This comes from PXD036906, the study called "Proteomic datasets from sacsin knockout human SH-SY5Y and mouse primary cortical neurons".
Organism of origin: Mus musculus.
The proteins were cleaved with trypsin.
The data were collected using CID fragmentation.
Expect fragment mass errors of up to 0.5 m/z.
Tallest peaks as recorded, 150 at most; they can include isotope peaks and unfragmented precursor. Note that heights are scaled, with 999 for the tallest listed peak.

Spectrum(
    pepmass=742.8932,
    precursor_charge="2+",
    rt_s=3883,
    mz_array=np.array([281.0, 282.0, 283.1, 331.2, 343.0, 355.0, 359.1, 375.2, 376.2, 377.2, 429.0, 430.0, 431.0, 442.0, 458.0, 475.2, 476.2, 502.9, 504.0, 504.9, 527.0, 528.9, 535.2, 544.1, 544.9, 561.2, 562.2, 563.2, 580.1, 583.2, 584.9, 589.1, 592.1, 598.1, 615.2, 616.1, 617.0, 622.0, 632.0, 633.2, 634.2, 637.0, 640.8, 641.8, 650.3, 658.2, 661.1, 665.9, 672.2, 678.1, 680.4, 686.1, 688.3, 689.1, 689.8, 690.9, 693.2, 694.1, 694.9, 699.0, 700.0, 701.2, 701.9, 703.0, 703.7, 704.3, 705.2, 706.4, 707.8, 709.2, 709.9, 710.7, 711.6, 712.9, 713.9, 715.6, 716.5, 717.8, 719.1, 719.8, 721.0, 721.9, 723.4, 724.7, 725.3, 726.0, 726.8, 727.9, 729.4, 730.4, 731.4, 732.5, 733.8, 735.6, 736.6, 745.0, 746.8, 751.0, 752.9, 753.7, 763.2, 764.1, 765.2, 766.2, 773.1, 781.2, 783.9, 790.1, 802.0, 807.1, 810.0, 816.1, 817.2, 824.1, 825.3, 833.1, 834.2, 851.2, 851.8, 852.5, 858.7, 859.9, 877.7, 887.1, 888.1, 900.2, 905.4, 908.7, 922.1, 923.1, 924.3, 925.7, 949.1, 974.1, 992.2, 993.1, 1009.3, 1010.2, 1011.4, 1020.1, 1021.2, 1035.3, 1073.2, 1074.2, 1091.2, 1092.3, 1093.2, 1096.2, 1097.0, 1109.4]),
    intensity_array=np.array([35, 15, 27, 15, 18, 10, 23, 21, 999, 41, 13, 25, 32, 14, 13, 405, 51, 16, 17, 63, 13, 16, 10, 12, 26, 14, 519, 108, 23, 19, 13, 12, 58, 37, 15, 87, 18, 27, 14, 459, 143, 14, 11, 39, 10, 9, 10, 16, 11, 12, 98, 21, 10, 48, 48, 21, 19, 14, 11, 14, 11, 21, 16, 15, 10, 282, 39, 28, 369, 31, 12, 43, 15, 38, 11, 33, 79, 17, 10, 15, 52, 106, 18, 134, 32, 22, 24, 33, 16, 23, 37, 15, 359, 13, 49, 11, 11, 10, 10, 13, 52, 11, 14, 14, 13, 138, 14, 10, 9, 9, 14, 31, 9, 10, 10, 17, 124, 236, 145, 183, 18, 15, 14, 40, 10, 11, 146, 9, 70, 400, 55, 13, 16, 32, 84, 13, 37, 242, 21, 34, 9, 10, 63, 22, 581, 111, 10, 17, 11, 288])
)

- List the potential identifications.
  SDVSSSAFAASVK(+229.16)
Certainty: very high

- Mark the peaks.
  376.2 [y1]; 475.2 [y2]; 562.2 [y3]; 633.2 [y4]; 704.3 [y5]; 851.2 [y6]; 781.2 [b8]; 852.5 [b9]; 923.1 [b10]; 1010.2 [b11]; 1109.4 [b12]; 359.1 [y1-NH3]; 616.1 [b7-H2O]; 763.2 [b8-H2O]; 834.2 [b9-H2O]; 905.4 [b10-H2O or y7-NH3]; 733.8 [p-H2O(2+)]; 377.2 [y1 13C]; 617.0 [b7-H2O 13C]; 705.2 [y5 13C]; 764.1 [b8-H2O 13C]; 1011.4 [b11 13C]

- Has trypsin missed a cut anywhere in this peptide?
  The peptide contains none.

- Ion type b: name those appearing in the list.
  b8, b9, b10, b11 and b12.